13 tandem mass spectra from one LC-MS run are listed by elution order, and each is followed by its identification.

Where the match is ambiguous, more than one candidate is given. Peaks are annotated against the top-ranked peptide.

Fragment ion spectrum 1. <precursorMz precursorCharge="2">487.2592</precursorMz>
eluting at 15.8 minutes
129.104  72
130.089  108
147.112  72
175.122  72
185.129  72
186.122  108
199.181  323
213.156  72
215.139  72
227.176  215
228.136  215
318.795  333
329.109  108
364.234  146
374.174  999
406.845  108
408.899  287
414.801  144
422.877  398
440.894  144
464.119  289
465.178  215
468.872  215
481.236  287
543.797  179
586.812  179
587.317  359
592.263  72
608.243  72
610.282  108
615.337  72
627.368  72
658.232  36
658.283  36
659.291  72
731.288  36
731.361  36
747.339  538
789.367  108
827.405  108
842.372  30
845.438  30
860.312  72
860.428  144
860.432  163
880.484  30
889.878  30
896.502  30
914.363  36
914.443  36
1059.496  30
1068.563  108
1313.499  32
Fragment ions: y6(2+) (374.174) | y6 (747.339) | a2 (199.181) | y4 (481.236) | b2 (227.176) | b3 (364.234) | y7 (860.428) | y1-17 (130.089) | y2-18 (186.122) | y5 (610.282) | b7 (827.405) | y1 (147.112) | y5-18 (592.263)
Possible identities:
#1 LLHENYGK	0.99
Elemental formula: C44H68N12O13

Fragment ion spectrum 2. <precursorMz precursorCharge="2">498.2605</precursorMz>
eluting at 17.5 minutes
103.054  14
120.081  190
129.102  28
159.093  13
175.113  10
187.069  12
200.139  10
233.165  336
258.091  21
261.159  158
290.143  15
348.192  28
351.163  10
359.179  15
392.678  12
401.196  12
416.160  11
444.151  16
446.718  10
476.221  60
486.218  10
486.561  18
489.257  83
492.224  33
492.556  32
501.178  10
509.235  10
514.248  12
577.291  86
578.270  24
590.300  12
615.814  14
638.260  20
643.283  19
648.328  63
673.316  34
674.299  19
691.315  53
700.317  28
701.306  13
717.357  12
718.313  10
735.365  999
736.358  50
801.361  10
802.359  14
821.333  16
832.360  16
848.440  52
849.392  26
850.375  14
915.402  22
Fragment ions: y7 (735.365) | a2 (233.165) | immonium F (120.081) | b2 (261.159) | y5 (577.291) | prec-18(2+) (489.257) | y6 (648.328) | y8 (848.440) | b3 (348.192) | y1-18 (129.102) | y7-18(2+) (359.179) | y7-18 (717.357)
Possible identities:
#1 FLSASNQTK	0.95
Elemental formula: C43H70N12O15; From protein: UDP-glucose 4,6-dehydratase (CEY00_Acc19226, A0A2R6QCQ9); Organism: Actinidia chinensis

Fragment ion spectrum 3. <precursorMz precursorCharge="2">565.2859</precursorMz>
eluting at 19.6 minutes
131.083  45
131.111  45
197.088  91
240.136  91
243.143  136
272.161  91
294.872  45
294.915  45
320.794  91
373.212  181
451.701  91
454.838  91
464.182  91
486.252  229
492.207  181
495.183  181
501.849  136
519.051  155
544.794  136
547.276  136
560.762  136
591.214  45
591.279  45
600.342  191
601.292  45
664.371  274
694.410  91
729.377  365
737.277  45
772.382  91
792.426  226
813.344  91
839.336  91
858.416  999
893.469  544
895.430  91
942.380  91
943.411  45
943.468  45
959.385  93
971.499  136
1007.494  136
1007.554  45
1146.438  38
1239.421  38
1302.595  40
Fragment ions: y7 (858.416) | y6 (729.377) | y8(2+) (486.252) | y5 (600.342) | y3 (373.212) | y8 (971.499) | b3 (272.161) | a2 (131.083)
Possible identities:
#1 SAIEEVQPEK	0.90
Elemental formula: C48H80N12O19

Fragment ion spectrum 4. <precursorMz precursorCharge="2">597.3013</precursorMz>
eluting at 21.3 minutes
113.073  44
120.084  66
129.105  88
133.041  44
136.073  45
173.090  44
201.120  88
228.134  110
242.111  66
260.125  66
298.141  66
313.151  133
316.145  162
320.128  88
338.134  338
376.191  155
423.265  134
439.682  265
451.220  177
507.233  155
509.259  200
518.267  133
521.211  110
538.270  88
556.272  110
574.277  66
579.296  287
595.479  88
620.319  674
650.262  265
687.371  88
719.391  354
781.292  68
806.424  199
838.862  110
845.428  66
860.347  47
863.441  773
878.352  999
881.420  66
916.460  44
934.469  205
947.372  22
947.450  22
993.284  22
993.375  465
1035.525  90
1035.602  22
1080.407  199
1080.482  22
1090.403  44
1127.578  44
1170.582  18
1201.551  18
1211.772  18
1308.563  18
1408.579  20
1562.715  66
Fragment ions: y8 (863.441) | y5 (620.319) | y6 (719.391) | y9 (934.469) | y10-18(2+) (509.259) | y7 (806.424) | y3 (376.191) | y4 (507.233) | b4-18 (313.151) | y10(2+) (518.267) | b7-18 (556.272) | y10 (1035.525) | b8 (687.371) | b3-18 (242.111) | b3 (260.125) | b7 (574.277) | y8-18 (845.428) | y9-18 (916.460)
Possible identities:
#1 ASTAGSVIMSNR	0.99
Elemental formula: C47H84N16O18S; From protein: Binding partner of like (CEY00_Acc13989, A0A2R6QQJ4); Organism: Actinidia chinensis

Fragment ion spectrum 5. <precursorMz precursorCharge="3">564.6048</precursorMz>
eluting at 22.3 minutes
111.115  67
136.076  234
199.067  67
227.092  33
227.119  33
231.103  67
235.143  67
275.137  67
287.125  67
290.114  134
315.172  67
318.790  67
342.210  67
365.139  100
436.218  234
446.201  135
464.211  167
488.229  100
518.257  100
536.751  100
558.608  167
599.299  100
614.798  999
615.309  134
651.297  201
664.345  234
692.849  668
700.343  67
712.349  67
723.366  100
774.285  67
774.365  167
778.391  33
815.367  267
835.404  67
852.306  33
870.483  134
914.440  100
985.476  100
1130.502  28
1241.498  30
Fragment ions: y12(2+) (614.798) | y14(2+) (692.849) | y7 (815.367) | immonium Y (136.076) | a5 (436.218) | y13(2+) (664.345) | b5 (464.211) | prec-18(3+) (558.608) | y15(2+) (774.365) | b5-18 (446.201) | b3-18 (290.114) | b4 (365.139) | y10(2+) (536.751) | y5 (599.299) | y8 (914.440) | y9 (985.476) | y6 (700.343)
Possible identities:
#1 GSYGVVGSAVDTHTGER	0.99
Elemental formula: C70H110N22O27; From protein: mitogen-activated protein kinase (CEY00_Acc26581, A0A2R6PU03); Organism: Actinidia chinensis

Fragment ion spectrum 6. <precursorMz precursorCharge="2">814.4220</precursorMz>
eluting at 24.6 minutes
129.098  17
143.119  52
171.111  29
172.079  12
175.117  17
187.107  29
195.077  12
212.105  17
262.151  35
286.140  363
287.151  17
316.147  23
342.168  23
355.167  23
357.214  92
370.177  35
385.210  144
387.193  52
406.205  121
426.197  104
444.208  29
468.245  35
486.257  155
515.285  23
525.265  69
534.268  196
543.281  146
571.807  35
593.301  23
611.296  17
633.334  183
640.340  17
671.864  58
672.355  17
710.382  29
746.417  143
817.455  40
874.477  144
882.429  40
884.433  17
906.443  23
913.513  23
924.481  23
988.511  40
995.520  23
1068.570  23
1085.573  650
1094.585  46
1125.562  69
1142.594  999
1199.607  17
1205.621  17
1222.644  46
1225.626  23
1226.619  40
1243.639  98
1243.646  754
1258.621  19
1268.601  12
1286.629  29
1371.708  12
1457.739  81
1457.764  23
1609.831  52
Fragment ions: y12 (1142.594) | y11 (1085.573) | b3 (286.140) | y5 (534.268) | y6 (633.334) | b5 (486.257) | b6 (543.281) | y9 (874.477) | b4 (385.210) | y7 (746.417) | y4 (406.205) | y13 (1243.639) | a4 (357.214) | y15 (1457.739) | b6-18 (525.265) | y12-17 (1125.562) | y14(2+) (671.864) | a2 (143.119) | b12 (1094.585) | b13 (1222.644) | y8 (817.455) | b10 (882.429) | y10 (988.511) | y13-17 (1226.619) | y12(2+) (571.807) | b5-18 (468.245) | y2 (262.151) | b2 (171.111) | a6 (515.285) | b11 (995.520) | y13-18 (1225.626) | y1 (175.117) | PN internal (212.105) | b7 (640.340) | b13-17 (1205.621)
Possible identities:
#1 AVDVTGPNGALVQGSSR	0.99
Elemental formula: C67H114N22O25

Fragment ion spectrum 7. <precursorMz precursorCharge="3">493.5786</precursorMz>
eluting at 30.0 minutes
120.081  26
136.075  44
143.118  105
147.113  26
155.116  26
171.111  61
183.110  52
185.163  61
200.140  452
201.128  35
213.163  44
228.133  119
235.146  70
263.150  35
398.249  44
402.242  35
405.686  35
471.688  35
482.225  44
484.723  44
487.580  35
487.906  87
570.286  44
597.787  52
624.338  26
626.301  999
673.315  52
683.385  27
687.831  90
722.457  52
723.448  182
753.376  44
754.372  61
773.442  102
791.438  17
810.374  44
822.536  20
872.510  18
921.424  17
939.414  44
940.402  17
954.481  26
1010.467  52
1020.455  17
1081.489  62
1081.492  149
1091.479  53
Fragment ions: y11(2+) (626.301) | a2 (200.140) | b2 (228.133) | LG-28 internal (143.118) | prec-17(3+) (487.906) | y9 (1081.489) | LG internal (171.111) | y10(2+) (597.787) | y5 (673.315) | y8 (1010.467) | immonium Y (136.075) | y6 (810.374) | y7 (939.414) | y6(2+) (405.686) | prec-18(3+) (487.580) | immonium F (120.081)
Possible identities:
#1 NLGIAAEHGYFMR	0.99
Elemental formula: C66H99N19O18S; From protein: alpha,alpha-trehalose-phosphate synthase (UDP-forming) (CEY00_Acc20715, A0A2R6QAC7); Organism: Actinidia chinensis

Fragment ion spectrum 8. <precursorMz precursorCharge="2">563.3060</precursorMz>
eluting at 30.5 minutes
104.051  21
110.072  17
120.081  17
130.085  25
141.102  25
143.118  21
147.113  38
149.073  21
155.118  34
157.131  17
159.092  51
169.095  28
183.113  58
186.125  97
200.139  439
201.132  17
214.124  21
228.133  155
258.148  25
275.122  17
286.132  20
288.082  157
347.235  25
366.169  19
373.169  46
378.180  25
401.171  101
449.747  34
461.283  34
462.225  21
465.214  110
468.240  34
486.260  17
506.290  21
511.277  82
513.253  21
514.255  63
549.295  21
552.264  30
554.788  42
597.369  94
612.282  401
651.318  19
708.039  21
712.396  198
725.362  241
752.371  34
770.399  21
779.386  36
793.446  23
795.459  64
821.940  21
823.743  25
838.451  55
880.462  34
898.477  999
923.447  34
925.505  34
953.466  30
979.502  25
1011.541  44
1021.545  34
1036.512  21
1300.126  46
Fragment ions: y7 (898.477) | a2 (200.139) | y6 (712.396) | b2 (228.133) | y5 (597.369) | immonium W (159.092) | prec-17(2+) (554.788) | y1 (147.113) | b6 (779.386) | y7-18 (880.462) | y7(2+) (449.747) | y3 (347.235) | y1-17 (130.085) | b8 (979.502) | y8(2+) (506.290) | immonium H (110.072)
Possible identities:
#1 NIWDLHVTK	0.99
Elemental formula: C52H80N14O14

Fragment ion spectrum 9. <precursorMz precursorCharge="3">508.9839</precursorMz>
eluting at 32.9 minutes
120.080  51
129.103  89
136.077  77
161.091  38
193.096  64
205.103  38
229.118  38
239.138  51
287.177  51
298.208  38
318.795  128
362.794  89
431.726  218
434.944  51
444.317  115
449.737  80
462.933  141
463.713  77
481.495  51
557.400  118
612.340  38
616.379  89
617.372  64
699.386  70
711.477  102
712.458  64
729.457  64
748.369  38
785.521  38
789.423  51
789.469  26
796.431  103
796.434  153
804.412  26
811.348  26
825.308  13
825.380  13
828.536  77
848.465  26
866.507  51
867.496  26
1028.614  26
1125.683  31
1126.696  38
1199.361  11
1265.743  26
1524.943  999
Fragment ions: y5 (557.400) | y4 (444.317) | y1-18 (129.103) | b6 (612.340) | y10 M+1 (1126.696) | y10 (1125.683) | b12 (1265.743)
Possible identities:
#1 TGKIPDKDILALIK	0.90
Elemental formula: C70H125N17O20

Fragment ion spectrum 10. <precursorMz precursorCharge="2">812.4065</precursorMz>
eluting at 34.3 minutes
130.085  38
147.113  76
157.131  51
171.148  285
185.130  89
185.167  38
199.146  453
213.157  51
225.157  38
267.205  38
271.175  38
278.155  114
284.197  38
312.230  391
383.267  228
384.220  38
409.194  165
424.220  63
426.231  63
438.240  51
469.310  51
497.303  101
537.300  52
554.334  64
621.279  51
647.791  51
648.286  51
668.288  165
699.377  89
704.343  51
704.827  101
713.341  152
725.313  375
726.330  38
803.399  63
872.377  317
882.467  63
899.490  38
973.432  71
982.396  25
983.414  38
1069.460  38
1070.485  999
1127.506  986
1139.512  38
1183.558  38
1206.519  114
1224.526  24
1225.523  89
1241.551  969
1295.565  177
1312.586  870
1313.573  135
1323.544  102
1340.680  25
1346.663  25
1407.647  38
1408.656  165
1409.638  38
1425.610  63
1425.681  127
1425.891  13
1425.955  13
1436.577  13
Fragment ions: y9 (1070.485) | y10 (1127.506) | y11 (1241.551) | y12 (1312.586) | b2 (199.146) | b3 (312.230) | y6 (725.313) | y7 (872.377) | a2 (171.148) | b4 (383.267) | y12-17 (1295.565) | y3 (409.194) | y5 (668.288) | y13-17 (1408.656) | y13(2+) (713.341) | y13 (1425.681) | y2 (278.155) | b5 (497.303) | y13-17(2+) (704.827) | IA internal (185.130) | y1 (147.113) | y8 (973.432) | b6 (554.334) | b9-17 (882.467) | prec-18(2+) (803.399) | b6-17 (537.300) | y11(2+) (621.279) | y12-18(2+) (647.791) | y12-17(2+) (648.286) | y13-18(2+) (704.343) | y1-17 (130.085) | VIA internal (284.197) | b9 (899.490) | y13-18 (1407.647) | b13 (1346.663) | y11-17 (1224.526)
Possible identities:
#1 VVIANGPTFGC[Carbamidomethyl]VMMK	0.99
Elemental formula: C71H118N18O19S3; From protein: pyruvate decarboxylase (CEY00_Acc25802, A0A2R6PPS6); Organism: Actinidia chinensis

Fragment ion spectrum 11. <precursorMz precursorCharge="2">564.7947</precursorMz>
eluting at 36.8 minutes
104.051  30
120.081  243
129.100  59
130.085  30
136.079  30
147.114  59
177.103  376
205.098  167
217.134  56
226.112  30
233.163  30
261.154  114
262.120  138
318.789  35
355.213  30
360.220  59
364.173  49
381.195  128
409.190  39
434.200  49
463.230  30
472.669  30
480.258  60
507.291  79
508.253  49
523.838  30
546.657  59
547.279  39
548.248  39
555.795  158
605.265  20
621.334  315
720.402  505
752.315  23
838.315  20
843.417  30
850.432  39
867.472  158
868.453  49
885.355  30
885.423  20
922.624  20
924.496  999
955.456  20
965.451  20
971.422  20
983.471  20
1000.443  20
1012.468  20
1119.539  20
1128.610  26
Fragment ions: y8 (924.496) | y6 (720.402) | a2 (177.103) | y5 (621.334) | immonium F (120.081) | b2 (205.098) | y7 (867.472) | prec-18(2+) (555.795) | b3 (262.120) | a4 (381.195) | y2 (261.154) | y4 (507.291) | a5 (480.258) | y1 (147.114) | y3 (360.220) | b5 (508.253) | b4 (409.190) | b8-18 (850.432) | y1-17 (130.085) | b6-17 (605.265) | b9-17 (965.451)
Possible identities:
#1 GFGFVNFVNK	0.99
Elemental formula: C55H77N13O13; From protein: Eukaryotic translation initiation factor 3 subunit G (CEY00_Acc27750, A0A2R6PLK8); Organism: Actinidia chinensis

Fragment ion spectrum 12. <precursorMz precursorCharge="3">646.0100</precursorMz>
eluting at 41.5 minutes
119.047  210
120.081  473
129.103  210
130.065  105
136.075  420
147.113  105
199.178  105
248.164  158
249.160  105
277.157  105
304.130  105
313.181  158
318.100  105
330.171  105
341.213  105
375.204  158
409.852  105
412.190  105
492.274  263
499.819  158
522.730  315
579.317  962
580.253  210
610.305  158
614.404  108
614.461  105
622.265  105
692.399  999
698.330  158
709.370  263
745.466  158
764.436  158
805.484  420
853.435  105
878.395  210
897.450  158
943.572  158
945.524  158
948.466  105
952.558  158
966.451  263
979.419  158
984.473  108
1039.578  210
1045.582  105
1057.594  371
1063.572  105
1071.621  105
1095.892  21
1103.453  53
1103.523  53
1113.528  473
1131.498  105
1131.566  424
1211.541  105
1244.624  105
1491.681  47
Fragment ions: y6 (692.399) | y5 (579.317) | immonium F (120.081) | b10-18 (1113.528) | b10 (1131.566) | y7 (805.484) | y4 (492.274) | b6 (709.370) | y1-18 (129.103) | y9 (1039.578) | y2 (248.164) | b5 (610.305) | b8 (897.450) | y8 (952.558) | b9 (984.473) | y1 (147.113) | b11 (1244.624)
Possible identities:
#1 LMDHLVTSSFILSPFTK	0.99
Elemental formula: C90H142N20O25S

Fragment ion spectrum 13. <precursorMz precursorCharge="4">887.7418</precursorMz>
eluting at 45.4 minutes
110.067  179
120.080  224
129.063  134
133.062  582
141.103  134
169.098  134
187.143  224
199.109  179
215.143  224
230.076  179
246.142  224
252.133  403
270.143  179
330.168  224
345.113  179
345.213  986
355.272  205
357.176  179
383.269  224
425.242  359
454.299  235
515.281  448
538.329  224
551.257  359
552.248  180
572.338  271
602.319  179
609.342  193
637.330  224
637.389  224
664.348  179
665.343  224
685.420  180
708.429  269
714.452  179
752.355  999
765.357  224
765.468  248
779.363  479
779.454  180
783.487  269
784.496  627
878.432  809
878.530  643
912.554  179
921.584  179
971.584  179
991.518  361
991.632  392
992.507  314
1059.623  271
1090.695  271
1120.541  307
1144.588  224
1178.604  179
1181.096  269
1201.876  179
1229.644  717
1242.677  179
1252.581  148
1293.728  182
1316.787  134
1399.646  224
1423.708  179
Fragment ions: y3 (345.213) | y23(2+) (1229.644) | b9 (878.530) | y7 (784.496) | PPG internal (252.133) | b10 (991.632) | PIDV internal (425.242) | y5 (572.338) | b11 (1090.695) | y9 (1059.623) | y22(2+) (1181.096) | b5 (454.299) | immonium F (120.080) | b4 (383.269) | PIDVI internal (538.329) | a4 (355.272) | y11 (1293.728) | y6 (685.420) | b8 (779.454) | y8 (912.554)
Possible identities:
#1 VGLIAPIDVIVPPGNTGLDPSQTSFFQVLNIPTK	0.90
Elemental formula: C164H263N39O48; From protein: 60S acidic ribosomal protein P0 (CEY00_Acc25816, A0A2R6PPQ7); Organism: Actinidia chinensis

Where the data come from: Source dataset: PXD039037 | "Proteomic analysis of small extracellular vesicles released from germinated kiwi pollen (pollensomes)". Derived from Actinidia chinensis. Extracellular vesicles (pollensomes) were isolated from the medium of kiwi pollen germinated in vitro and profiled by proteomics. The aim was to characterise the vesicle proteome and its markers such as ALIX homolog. The sample: material: extracellular vesicles from pollen; treatment: germinated pollen; medium: germination medium (10% sucrose, boric acid, calcium nitrate). Digestion: trypsin. Spectrometer: TripleTOF 6600.